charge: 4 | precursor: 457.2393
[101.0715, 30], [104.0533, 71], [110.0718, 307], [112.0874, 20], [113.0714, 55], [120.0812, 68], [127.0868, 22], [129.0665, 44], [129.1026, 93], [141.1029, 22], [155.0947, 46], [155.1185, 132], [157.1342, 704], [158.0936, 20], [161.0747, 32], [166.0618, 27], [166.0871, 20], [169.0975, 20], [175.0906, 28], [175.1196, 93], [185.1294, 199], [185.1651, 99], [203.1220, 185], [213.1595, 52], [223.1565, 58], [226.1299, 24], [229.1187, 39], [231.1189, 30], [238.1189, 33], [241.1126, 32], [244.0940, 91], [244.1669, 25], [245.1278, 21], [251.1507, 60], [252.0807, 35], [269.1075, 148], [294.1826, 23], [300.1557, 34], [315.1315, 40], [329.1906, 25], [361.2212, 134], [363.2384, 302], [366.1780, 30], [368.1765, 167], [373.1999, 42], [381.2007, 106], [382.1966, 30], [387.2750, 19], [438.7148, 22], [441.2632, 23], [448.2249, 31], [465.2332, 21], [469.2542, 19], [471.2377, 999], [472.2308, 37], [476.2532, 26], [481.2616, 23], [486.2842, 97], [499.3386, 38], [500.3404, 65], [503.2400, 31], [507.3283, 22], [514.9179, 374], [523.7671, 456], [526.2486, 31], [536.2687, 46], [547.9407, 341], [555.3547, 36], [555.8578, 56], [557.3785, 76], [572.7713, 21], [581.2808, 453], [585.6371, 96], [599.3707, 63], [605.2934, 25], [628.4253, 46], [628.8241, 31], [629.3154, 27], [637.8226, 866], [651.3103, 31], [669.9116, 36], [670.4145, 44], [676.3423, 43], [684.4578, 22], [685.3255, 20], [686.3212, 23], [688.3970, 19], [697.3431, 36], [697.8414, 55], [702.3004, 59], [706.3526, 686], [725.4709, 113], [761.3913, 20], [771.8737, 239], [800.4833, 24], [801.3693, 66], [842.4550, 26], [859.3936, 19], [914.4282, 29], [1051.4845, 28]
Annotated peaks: 175.1196 is y1, 361.2212 is y3, 476.2532 is y4, 605.2934 is y5, 761.3913 is y6, 381.2007 is y6^2, 438.7148 is y7^2, 523.7671 is y9^2, 581.2808 is y10^2, 637.8226 is y11^2, 706.3526 is y12^2, 471.2377 is y12^3, 771.8737 is y13^2, 514.9179 is y13^3, 547.9407 is y14^3, 585.6371 is y15^3, 185.1294 is b2, 158.0936 is y1-17, 245.1278 is y2-17, 859.3936 is y7-17, 572.7713 is y10-17^2, 628.8241 is y11-18^2, 629.3154 is y11-17^2, 697.3431 is y12-18^2, 697.8414 is y12-17^2, 157.1342 is a2, 185.1651 is int LV-28, 203.1220 is int VM-28, 213.1595 is int LV, 223.1565 is int HL-28, 229.1187 is int LD, 231.1189 is int VM, 241.1126 is int MH-28, 251.1507 is int HL, 269.1075 is int MH, 366.1780 is int HLD, 368.1765 is int VMH, 481.2616 is int LVMH, 104.0533 is immonium M, 110.0718 is immonium H, 112.0874 is immonium R-17
Best match: ALVMHLDGLDREDVSR
Confidence: 99%
Lower-ranked matches: none close
Modified residues: none; Molecular formula: C76H128N24O26S; Calculated mass: 1824.9152 Da; Error: +7.0 ppm; Matched intensity: 73%; Bonds covered: 13 of 15; Organism: Nitratidesulfovibrio vulgaris; Order taken from the database: G8-L9, V14-S15

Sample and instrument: The study's record names Nitratidesulfovibrio vulgaris str. Hildenborough and Methanococcus maripaludis S2. Recorded for this sample: material: whole cells; medium: CCMA medium, anaerobic, 37 °C; time: stationary phase. The sample was digested using trypsin. Instrument and fragmentation method: Orbitrap Exploris 480, HCD.